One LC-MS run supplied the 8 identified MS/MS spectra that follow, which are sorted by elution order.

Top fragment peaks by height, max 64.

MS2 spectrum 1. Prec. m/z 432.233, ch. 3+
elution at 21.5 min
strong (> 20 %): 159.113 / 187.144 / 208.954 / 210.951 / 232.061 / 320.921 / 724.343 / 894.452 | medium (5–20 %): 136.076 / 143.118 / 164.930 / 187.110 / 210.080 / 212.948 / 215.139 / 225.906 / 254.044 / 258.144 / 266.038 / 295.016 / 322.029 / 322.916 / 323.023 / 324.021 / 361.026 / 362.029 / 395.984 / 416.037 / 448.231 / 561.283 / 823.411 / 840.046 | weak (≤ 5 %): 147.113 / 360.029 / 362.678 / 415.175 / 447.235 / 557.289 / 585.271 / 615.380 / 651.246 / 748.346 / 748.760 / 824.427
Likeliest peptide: TLSVAVYNHYK, probability 99%
Assignments: [(136.076, "imm Y"), (147.113, "y1"), (187.144, "a2"), (215.139, "b2"), (258.144, "SVA internal"), (362.678, "y5(2+)"), (415.175, "YNH internal"), (447.235, "y3"), (561.283, "y4"), (724.343, "y5"), (823.411, "y6"), (894.452, "y7")]

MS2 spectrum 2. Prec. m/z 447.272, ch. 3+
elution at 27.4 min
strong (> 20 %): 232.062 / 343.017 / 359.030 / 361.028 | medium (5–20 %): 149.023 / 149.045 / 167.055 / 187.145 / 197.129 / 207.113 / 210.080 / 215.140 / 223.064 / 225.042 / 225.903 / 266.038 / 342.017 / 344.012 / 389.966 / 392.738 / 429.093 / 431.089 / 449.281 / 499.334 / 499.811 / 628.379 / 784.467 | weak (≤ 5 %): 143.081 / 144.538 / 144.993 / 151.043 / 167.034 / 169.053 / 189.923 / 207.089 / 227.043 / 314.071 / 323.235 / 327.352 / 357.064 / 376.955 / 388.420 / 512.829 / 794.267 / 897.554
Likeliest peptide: EIVTLGVEVKPR, probability 90%
Assignments: [(215.140, "a2"), (392.738, "y7(2+)"), (449.281, "y8(2+)"), (499.334, "y4"), (628.379, "y5"), (784.467, "y7"), (897.554, "y8")]

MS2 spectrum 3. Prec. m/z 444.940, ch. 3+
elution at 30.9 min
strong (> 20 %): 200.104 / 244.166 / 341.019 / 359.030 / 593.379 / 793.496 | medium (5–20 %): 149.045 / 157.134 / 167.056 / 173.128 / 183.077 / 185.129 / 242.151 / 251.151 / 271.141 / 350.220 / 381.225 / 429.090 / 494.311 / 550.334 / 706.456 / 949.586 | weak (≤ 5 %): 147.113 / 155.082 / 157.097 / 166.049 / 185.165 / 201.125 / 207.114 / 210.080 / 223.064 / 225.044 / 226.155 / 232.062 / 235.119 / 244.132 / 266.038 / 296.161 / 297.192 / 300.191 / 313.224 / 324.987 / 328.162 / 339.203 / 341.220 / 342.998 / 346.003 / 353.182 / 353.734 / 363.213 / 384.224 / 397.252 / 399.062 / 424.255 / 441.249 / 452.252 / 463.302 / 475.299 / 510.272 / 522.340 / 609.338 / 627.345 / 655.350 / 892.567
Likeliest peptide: AQALGVSLVIHPK, probability 99%
Assignments: [(147.113, "y1"), (183.077, "b2-NH3"), (200.104, "b2"), (226.155, "y2-H2O"), (242.151, "ALG internal"), (244.132, "GVS internal"), (244.166, "y2"), (271.141, "b3"), (297.192, "y5(2+)"), (300.191, "VSL internal"), (341.220, "ALGV internal"), (350.220, "VIH internal"), (353.734, "y6(2+)"), (363.213, "y3-H2O"), (381.225, "y3"), (384.224, "b4"), (397.252, "y7(2+)"), (441.249, "b5"), (463.302, "LVIH internal"), (475.299, "y9(2+)"), (494.311, "y4"), (593.379, "y5"), (609.338, "b7-H2O"), (627.345, "b7"), (706.456, "y6"), (793.496, "y7"), (892.567, "y8"), (949.586, "y9")]

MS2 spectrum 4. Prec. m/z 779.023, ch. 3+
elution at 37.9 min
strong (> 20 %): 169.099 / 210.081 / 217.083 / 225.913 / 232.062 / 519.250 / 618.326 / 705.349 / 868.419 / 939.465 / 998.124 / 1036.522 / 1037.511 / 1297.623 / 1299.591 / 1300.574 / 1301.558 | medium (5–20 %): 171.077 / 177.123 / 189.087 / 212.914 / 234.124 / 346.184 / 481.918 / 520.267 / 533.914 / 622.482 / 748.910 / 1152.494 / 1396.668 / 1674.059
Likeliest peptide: TDNFM(ox)LHYNFPAYSVGETGR, probability 90%
Assignments: [(169.099, "PA internal"), (189.087, "a2"), (217.083, "b2"), (519.250, "y5"), (618.326, "y6"), (705.349, "y7"), (868.419, "y8"), (939.465, "y9"), (1036.522, "y10"), (1152.494, "b9"), (1297.623, "y12")]

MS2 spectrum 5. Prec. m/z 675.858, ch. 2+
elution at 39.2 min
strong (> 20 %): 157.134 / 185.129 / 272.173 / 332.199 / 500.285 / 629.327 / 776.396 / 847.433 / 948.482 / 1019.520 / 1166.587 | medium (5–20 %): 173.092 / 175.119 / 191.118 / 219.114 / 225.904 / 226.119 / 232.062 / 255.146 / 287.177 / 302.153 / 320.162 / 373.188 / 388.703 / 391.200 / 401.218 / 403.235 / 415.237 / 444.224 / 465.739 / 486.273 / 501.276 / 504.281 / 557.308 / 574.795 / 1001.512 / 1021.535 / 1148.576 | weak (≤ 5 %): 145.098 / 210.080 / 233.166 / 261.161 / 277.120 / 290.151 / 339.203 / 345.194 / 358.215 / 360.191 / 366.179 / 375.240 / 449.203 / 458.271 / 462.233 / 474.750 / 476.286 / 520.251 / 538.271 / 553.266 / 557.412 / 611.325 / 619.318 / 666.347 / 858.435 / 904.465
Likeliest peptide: AIFATAFEVEPR, probability 99%
Assignments: [(145.098, "AT-CO internal"), (157.134, "a2"), (173.092, "AT internal"), (175.119, "y1"), (185.129, "b2"), (191.118, "FA-CO internal"), (219.114, "FA internal"), (233.166, "IF-CO internal"), (255.146, "y2-NH3"), (261.161, "IF internal"), (272.173, "y2"), (277.120, "FE internal"), (302.153, "FAT-H2O internal"), (320.162, "FAT internal"), (332.199, "b3"), (375.240, "a4"), (388.703, "y6(2+)"), (391.200, "FATA internal"), (401.218, "y3"), (403.235, "b4"), (449.203, "TAFE internal"), (465.739, "y8-H2O(2+)"), (476.286, "a5"), (486.273, "b5-H2O"), (500.285, "y4"), (504.281, "b5"), (557.308, "b6-H2O"), (574.795, "y10-H2O(2+)"), (629.327, "y5"), (776.396, "y6"), (847.433, "y7"), (948.482, "y8"), (1001.512, "y9-H2O"), (1019.520, "y9"), (1148.576, "y10-H2O"), (1166.587, "y10")]

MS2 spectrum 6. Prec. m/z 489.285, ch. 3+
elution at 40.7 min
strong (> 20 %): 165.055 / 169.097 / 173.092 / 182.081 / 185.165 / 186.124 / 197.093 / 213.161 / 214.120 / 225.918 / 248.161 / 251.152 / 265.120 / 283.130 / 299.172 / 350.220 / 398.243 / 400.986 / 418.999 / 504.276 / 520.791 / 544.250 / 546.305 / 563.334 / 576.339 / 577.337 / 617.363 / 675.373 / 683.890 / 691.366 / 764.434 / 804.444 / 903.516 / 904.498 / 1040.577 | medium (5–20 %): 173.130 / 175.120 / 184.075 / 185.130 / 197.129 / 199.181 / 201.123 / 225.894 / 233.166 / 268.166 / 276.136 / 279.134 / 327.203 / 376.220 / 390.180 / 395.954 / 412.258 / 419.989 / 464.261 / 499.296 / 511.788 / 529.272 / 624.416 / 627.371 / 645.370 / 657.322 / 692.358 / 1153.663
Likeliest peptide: VNVLHVLDSLQTK, probability 99%
Assignments: [(186.124, "a2"), (197.093, "b2-NH3"), (214.120, "b2"), (248.161, "y2"), (327.203, "NVL internal"), (350.220, "VLH internal"), (376.220, "y3"), (464.261, "NVLH internal"), (511.788, "y9-H2O(2+)"), (520.791, "y9(2+)"), (546.305, "b5-NH3"), (563.334, "b5"), (576.339, "y5"), (577.337, "y10(2+)"), (645.370, "b6-NH3"), (675.373, "y12-NH3(2+)"), (683.890, "y12(2+)"), (691.366, "y6"), (804.444, "y7"), (903.516, "y8"), (1040.577, "y9"), (1153.663, "y10")]

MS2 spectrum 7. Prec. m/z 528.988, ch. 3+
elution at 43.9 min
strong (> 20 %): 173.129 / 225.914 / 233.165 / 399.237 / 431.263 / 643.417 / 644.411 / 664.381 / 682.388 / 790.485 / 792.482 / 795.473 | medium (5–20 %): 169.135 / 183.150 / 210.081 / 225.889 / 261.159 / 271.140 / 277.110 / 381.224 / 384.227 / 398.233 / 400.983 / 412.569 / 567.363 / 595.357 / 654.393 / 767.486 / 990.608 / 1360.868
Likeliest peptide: ERIPVSIFLVNGIK, probability 90%
Assignments: [(233.165, "IF-CO internal"), (261.159, "IF internal"), (271.140, "VNG internal"), (381.224, "b3-H2O"), (384.227, "LVNG internal"), (398.233, "b7(2+)"), (399.237, "b3"), (431.263, "y4"), (567.363, "a5"), (595.357, "b5"), (643.417, "y6"), (654.393, "a6"), (664.381, "b6-H2O"), (682.388, "b6"), (790.485, "y7"), (795.473, "b7"), (990.608, "y9")]

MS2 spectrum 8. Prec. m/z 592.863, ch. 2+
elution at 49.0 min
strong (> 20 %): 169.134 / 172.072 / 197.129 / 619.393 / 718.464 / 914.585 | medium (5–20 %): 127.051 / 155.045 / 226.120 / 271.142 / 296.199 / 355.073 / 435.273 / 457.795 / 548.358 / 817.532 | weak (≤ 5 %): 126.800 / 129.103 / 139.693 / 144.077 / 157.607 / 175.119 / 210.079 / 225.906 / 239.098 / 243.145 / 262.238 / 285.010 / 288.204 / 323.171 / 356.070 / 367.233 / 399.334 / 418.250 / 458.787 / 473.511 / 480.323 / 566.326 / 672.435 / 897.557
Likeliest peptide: GNVPVVALFLR, probability 99%
Assignments: [(144.077, "a2"), (155.045, "b2-NH3"), (169.134, "VP-CO internal"), (172.072, "b2"), (175.119, "y1"), (197.129, "VP internal"), (243.145, "a3"), (271.142, "b3"), (288.204, "y2"), (296.199, "VPV internal"), (367.233, "PVVA internal"), (418.250, "y3-NH3"), (435.273, "y3"), (457.795, "y8(2+)"), (480.323, "PVVAL internal"), (548.358, "y4"), (566.326, "b6"), (619.393, "y5"), (718.464, "y6"), (817.532, "y7"), (897.557, "y8-NH3"), (914.585, "y8")]

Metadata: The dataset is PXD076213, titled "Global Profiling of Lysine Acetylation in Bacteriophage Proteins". The study profiles lysine acetylation across the proteome of the Acinetobacter baumannii phage vB_AbaM_DLP3. It compares purified phage particles with phage-infected host cells sampled 15 minutes after infection, and tests several protein solubilisation methods (urea, RapiGest, deoxycholate) to improve coverage. enzyme=trypsin. Fragmentation by HCD; spectra measured on Q Exactive HF.